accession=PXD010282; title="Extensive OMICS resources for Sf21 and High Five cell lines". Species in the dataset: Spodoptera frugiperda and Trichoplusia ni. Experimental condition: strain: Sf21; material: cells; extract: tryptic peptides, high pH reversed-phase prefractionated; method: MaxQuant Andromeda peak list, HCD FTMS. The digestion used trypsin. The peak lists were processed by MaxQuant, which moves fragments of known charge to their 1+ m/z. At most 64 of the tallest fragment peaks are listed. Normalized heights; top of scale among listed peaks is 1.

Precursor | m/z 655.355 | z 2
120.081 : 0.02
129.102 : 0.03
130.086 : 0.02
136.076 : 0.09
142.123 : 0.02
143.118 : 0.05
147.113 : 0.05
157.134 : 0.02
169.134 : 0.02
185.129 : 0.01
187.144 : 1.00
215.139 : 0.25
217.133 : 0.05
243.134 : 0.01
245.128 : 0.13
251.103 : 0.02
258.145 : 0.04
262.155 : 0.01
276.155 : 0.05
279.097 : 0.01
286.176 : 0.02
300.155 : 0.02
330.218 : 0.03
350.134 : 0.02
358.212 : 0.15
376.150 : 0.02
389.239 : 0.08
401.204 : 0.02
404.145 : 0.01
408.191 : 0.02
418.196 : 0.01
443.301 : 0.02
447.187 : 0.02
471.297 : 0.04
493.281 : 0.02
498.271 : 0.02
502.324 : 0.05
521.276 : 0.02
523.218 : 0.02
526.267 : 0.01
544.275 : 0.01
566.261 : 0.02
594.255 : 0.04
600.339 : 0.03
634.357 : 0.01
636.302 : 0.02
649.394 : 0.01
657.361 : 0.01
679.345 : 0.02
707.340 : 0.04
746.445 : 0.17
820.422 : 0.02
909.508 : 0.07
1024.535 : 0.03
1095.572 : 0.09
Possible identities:
1) TLADYPFIIEK	confident
Chemical formula: C63H96N12O18
Theoretical neutral mass: 1308.6966 Da
Intensity explained: 87%
Bonds covered: 9 of 10
Precursor neutral mass: 1308.695 Da
Residues whose order the peaks leave open: T1-L2
Peak identities:
120.081: imm. F
129.102: y1-18
130.086: y1-17
136.076: imm. Y
147.113: y1
157.134: int. LA-28
185.129: int. LA
187.144: a2
215.139: b2
217.133: int. PF-28
243.134: int. IE
245.128: int. PF
251.103: int. DY-28
258.145: y2-18
276.155: y2
279.097: int. DY
286.176: b3
300.155: int. LAD
350.134: int. ADY
358.212: int. PFI
376.150: int. DYP
389.239: y3
401.204: b4
408.191: int. YPF
447.187: int. ADYP
471.297: int. PFII
502.324: y4
521.276: int. YPFI
523.218: int. DYPF
600.339: int. PFIIE
649.394: y5
746.445: y6
909.508: y7
1024.535: y8
1095.572: y9